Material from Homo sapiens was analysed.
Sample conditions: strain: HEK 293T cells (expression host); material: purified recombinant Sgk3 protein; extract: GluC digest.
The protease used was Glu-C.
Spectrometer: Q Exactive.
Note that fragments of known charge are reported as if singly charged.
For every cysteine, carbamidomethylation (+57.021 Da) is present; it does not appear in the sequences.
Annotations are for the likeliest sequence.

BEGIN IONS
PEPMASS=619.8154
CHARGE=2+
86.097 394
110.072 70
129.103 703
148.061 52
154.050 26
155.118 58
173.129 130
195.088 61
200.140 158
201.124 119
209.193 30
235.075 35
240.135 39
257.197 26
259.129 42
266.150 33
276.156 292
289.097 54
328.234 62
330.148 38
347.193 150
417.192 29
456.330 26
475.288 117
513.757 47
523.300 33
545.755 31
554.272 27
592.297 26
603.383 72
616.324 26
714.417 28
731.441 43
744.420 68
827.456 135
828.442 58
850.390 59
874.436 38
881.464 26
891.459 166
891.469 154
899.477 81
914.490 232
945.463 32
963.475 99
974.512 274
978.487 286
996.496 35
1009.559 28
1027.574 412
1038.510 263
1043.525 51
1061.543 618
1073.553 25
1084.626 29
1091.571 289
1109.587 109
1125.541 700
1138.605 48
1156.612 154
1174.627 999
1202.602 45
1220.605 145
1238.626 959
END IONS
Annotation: 148.061 = y1, 276.156 = y2, 347.193 = y3, 475.288 = y4, 603.383 = y5, 731.441 = y6, 891.469 = y7, 1038.510 = y8, 1125.541 = y9, 201.124 = b2, 963.475 = b8, 1091.571 = b9, 259.129 = y2-NH3, 714.417 = y6-NH3, 974.512 = y8-CH4SO, 1061.543 = y9-CH4SO, 554.272 = y9-H2O^2, 330.148 = b3-H2O, 828.442 = b7-CH4SO, 874.436 = b7-H2O, 899.477 = b8-CH4SO, 945.463 = b8-H2O, 1027.574 = b9-CH4SO, 1073.553 = b9-H2O, 173.129 = a2, 1238.626 = parent, 328.234 = int(KKA), 417.192 = int(CQK), 456.330 = int(KKAK), 86.097 = imm(L/I)
Candidate: ISM[Oxidation]CQKKAKE 0.99
Elemental formula: C50H91N15O17S2
Calculated monoisotopic mass: 1237.6159 Da
Share of listed intensity explained: 58%
Cleavages seen: 9 of 9
Protein: Peptidyl-prolyl cis-trans isomerase FKBP5 (FKBP5, Q13451)
Residues: 391-400
Taxon: Homo sapiens
Neutral mass: 1237.616 Da
Termini: one end was not made by the enzyme